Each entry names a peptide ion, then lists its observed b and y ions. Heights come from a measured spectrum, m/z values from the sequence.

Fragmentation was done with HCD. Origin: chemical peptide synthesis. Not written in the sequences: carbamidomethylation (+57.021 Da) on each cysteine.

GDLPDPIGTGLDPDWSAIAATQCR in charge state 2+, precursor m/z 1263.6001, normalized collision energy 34
175.119 <38> [y1] 286.140 <11> [b3] 335.150 <10> [y2] 383.193 <10> [b4] 564.256 <14> [y4]
635.293 <26> [y5] 706.330 <38> [y6] 819.414 <10> [y7] 866.425 <11> [b9] 890.451 <11> [y8]
977.483 <28> [y9] 1163.563 <32> [y10] 1375.642 <100> [y12] 1490.669 <19> [y13] 1660.775 <11> [y15]

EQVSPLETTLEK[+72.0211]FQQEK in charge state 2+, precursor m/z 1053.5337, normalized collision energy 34
147.113 <23> [y1] 258.108 <100> [b2] 357.177 <28> [b3] 404.214 <15> [y3] 532.273 <22> [y4]
679.341 <38> [y5] 879.457 <42> [y6] 1008.500 <43> [y7] 1121.584 <26> [y8] 1222.631 <35> [y9]
1323.679 <60> [y10] 1452.722 <35> [y11] 1565.806 <16> [y12] 1662.859 <64> [y13] 1749.891 <24> [y14]

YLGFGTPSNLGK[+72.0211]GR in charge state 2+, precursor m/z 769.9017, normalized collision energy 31
175.119 <8> [y1] 232.140 <7> [y2] 277.155 <29> [b2] 334.176 <30> [b3] 432.257 <3> [y3]
450.749 <14> [y8²⁺] 481.245 <3> [b4] 489.278 <13> [y4] 501.272 <3> [y9²⁺] 529.783 <1> [y10²⁺]
538.266 <2> [b5] 602.362 <7> [y5] 631.828 <1> [y12²⁺] 639.314 <1> [b6] 654.335 <1> [b12²⁺]
716.405 <7> [y6] 736.366 <1> [b7] 803.437 <6> [y7] 900.490 <100> [y8] 937.441 <1> [b9]
1001.537 <10> [y9] 1058.559 <39> [y10] 1107.547 <1> [b11] 1205.627 <8> [y11] 1262.649 <32> [y12]
1375.733 <1> [y13]

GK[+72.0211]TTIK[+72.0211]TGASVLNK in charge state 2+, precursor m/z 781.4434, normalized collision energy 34
147.113 <17> [y1] 258.145 <86> [b2] 261.156 <35> [y2] 359.193 <45> [b3] 374.240 <36> [y3]
460.240 <7> [b4] 473.308 <12> [y4] 495.285 <2> [y9²⁺] 551.827 <3> [y10²⁺] 560.340 <25> [y5]
573.324 <5> [b5] 631.377 <9> [y6] 688.399 <45> [y7] 789.446 <85> [y8] 989.563 <100> [y9]
1102.647 <30> [y10] 1203.694 <43> [y11] 1304.742 <40> [y12]

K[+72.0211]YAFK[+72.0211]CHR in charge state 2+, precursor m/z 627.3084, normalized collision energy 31
175.119 <100> [y1] 312.178 <40> [y2] 364.187 <62> [b2] 435.224 <81> [b3] 582.292 <12> [b4]
672.325 <2> [y4] 782.408 <2> [b5]

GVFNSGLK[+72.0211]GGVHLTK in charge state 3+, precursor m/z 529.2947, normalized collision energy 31
147.113 <54> [y1] 157.097 <78> [b2] 248.160 <36> [y2] 304.166 <15> [b3] 327.700 <6> [y6²⁺]
356.211 <17> [y7²⁺] 361.245 <19> [y3] 456.269 <30> [y8²⁺] 495.256 <1> [b10²⁺] 498.303 <18> [y4]
512.811 <9> [y9²⁺] 541.322 <28> [y10²⁺] 584.838 <53> [y11²⁺] 597.372 <2> [y5] 641.859 <19> [y12²⁺]
654.393 <11> [y6] 675.346 <6> [b7] 711.415 <100> [y7] 715.394 <36> [y13²⁺] 911.531 <53> [y8]
932.484 <1> [b9] 1024.615 <6> [y9] 1081.636 <12> [y10] 1168.668 <10> [y11]